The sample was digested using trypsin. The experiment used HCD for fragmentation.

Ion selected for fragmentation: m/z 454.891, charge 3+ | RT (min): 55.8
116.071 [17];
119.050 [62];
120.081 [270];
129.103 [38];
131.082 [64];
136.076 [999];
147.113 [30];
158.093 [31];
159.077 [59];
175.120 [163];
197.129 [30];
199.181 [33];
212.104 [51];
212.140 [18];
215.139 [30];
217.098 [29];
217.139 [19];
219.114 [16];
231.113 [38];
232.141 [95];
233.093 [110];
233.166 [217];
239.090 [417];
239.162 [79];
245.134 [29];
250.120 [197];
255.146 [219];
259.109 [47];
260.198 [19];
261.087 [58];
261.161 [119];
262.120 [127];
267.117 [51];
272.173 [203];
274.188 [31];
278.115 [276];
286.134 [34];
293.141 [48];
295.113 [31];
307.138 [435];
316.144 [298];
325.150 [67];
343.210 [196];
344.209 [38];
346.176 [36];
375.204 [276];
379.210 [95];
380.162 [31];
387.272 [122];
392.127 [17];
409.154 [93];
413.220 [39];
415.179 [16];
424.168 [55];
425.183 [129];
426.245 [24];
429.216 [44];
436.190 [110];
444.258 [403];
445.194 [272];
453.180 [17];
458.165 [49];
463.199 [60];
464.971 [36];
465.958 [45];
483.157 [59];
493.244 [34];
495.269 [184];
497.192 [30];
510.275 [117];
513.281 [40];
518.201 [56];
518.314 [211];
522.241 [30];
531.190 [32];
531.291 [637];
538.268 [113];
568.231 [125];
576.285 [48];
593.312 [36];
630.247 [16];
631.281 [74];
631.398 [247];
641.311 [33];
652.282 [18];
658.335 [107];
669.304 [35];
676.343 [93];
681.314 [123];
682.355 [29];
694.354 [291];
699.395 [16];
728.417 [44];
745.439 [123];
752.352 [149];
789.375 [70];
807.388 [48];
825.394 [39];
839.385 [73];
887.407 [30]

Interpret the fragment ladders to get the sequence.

The precursor, m/z 454.891 with charge state 3+, has neutral mass 1361.651 Da.

y-ion series, C-terminus onward, starting at 19.018 (water plus a proton):
y1 175.120: +156.102 = R
y2 272.173: +97.053 = P
y3 343.210: +71.037 = A
y4 444.258: +101.048 = T
y5 531.291: +87.033 = S
y6 694.354: +163.063 = Y
y7 825.394: +131.040 = M
From: last y ion; to: whole peptide (MH+); difference: 537.26 = an unread stretch

b ladder (N-terminus first), start = proton (1.007):
b2 261.161: +260.154 = possibly F + L/I
b3 375.204: +114.043 = N
b4 538.268: +163.064 = Y
b5 669.304: +131.036 = M

The steps fix <gap 260.154>NYMYSTAPR, where a mass stands for residues that they leave open.

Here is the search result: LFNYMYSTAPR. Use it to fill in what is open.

Gap 260.154 -> LF (260.152)
Its calculated mass is 1361.644 Da, and the precursor gives 1361.651.

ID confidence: 0.99
Identified fragments: imm F at 120.08; imm Y at 136.08; y1-NH3 at 158.09; y1 at 175.12; a2 at 233.17; internal NY-CO at 250.12; y2-NH3 at 255.15; b2 at 261.16; internal FN at 262.12; internal YM-CO at 267.12; y2 at 272.17; internal NY at 278.12; internal YM at 295.11; y3 at 343.21; b3 at 375.20; internal NYM at 409.15; internal FNY at 425.18; y4-H2O at 426.25; y4 at 444.26; a4 at 510.28; y5-H2O at 513.28; y5 at 531.29; b4 at 538.27; a5 at 641.31; b5-NH3 at 652.28; b5 at 669.30; y6-H2O at 676.34; y6 at 694.35; y7-H2O at 807.39; y7 at 825.39